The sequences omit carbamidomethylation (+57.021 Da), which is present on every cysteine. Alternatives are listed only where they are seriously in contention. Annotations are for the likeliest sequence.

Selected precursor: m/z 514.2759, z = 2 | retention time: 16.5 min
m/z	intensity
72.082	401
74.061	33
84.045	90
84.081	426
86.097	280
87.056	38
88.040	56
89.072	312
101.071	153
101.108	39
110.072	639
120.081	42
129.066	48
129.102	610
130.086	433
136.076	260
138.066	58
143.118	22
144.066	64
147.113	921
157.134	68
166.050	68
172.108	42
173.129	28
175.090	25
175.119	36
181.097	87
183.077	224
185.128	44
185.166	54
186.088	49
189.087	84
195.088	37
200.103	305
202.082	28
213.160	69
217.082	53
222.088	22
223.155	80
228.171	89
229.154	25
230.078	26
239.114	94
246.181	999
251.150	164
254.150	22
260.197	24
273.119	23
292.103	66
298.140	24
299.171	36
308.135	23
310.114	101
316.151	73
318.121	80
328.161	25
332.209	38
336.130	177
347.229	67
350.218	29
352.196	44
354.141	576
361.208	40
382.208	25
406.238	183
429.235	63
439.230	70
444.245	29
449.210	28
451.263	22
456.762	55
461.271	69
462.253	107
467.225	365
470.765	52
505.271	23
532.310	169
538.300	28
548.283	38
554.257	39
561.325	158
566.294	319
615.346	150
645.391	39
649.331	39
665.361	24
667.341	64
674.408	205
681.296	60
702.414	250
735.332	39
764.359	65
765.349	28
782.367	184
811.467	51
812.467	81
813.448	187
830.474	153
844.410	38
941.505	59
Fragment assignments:
147.11 → y1 +K
246.18 → y2 +V
361.21 → y3 +D
462.25 → y4 +T
561.33 → y5 +V
674.41 → y6 +L
811.47 → y7 +H
406.24 → y7(2+)
456.76 → y8(2+) +T
217.08 → b2 +DT
354.14 → b3 +H
467.23 → b4 +L
566.29 → b5 +V
667.34 → b6 +T
782.37 → b7 +D
129.10 → y1-18
130.09 → y1-17
228.17 → y2-18
229.15 → y2-17
444.25 → y4-18
336.13 → b3-18
449.21 → b4-18
548.28 → b5-18
649.33 → b6-18
764.36 → b7-18
88.04 → a1
189.09 → a2
439.23 → a4
538.30 → a5
505.27 → precursor-18(2+)
185.17 → int(LV-28)
213.16 → int(LV)
223.16 → int(HL-28)
239.11 → int(TH)
251.15 → int(HL)
298.14 → int(VTD-18)
316.15 → int(VTD)
350.22 → int(HLV)
352.20 → int(THL)
429.24 → int(LVTD)
451.26 → int(THLV)
72.08 → V immonium
74.06 → T immonium
84.08 → K-17 immonium
86.10 → L/I immonium
101.11 → K immonium
110.07 → H immonium
Suggested sequence: DTHLVTDVK
Confidence: 99%
Formula: C44H74N12O16
Calculated monoisotopic mass: 1026.5346 Da
Matched intensity: 67%
Bonds covered: 8 of 8
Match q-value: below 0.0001
Order not shown by the fragments: none

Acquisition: The digesting enzyme was trypsin. Fragmentation | HCD.